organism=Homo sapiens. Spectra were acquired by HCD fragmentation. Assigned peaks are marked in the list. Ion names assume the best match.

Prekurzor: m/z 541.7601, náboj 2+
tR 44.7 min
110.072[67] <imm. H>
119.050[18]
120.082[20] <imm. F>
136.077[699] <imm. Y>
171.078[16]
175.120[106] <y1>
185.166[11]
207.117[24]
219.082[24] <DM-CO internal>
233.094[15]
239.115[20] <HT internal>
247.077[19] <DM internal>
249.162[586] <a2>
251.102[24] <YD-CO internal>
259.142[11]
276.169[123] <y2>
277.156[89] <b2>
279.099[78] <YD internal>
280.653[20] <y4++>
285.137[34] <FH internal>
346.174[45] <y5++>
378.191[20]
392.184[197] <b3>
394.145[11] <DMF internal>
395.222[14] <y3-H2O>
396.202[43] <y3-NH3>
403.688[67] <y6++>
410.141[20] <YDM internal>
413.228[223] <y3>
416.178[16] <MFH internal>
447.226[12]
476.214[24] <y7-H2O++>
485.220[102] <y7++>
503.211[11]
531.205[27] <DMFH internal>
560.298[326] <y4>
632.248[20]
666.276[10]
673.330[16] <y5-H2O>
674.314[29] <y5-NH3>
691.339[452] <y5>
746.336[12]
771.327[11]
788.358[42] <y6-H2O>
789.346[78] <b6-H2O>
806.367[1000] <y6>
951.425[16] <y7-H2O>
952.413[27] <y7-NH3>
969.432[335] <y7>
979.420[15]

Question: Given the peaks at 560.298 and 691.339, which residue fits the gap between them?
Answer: Difference 131.041, in line with methionine (M) (residue mass 131.040).

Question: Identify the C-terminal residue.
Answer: Arginine (R)

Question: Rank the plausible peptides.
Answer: LYDMFHTR
Est. probability: 0.99

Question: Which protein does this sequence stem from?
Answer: Deoxynucleoside triphosphate triphosphohydrolase SAMHD1 (SAMHD1, Q9Y3Z3), residues 359 to 366.